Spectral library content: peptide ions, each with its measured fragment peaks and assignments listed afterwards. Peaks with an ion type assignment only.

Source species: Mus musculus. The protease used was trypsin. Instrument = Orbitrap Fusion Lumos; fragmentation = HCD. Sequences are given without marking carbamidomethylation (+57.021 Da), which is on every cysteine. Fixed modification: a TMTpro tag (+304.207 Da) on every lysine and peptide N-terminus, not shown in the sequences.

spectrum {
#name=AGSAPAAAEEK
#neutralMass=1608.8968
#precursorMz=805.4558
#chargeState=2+
peak_mz,Intensity,Annotation
240.13,0.152,APA internal
305.21,0.760,tag ion
311.17,0.114,APAA internal
348.26,0.495,a1
376.25,0.551,b1
433.27,0.313,b2
451.32,0.845,y1
492.31,0.212,a3
502.30,0.149,b3-H2O
520.31,0.661,b3
563.35,0.274,a4
573.33,0.137,b4-H2O
580.36,0.321,y2
591.34,1.000,b4
688.40,0.099,b5
691.40,0.112,y3-H2O
709.41,0.162,y3
759.43,0.561,b6
780.44,0.344,y4
796.45,0.114,precursor-H2O^2
830.47,0.301,b7
851.48,0.272,y5
901.51,0.137,b8
1019.57,0.798,y7
1159.59,0.193,b10
}
Probability: 0.99